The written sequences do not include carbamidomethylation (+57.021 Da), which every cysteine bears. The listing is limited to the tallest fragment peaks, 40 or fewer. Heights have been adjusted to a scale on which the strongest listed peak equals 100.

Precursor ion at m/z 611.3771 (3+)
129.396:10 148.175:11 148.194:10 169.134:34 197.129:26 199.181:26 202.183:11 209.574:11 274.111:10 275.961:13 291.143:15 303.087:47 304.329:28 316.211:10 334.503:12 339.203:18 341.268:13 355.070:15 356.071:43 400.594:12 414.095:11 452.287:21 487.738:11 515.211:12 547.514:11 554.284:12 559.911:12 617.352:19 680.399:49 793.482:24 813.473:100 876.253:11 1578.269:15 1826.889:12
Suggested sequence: ILDPGLAILLPVIDEIK
Estimated probability: 0.90
Mods: none
Calculated mass: 1831.1070 Da
Mass error: +1.3 ppm
Share of listed intensity explained: 39%
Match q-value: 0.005
Order not fixed by the main ion series: I1-A7, P11-V12, I13-K17
Interpreted peaks: 199.18 (a2) | 339.20 (PGLA internal) | 452.29 (PGLAI internal) | 554.28 (PVIDE internal) | 617.35 (y5) | 680.40 (b7) | 793.48 (b8) | 813.47 (y7)

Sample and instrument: Peptides were generated by digestion with trypsin. Mass spectrometer used: Q Exactive.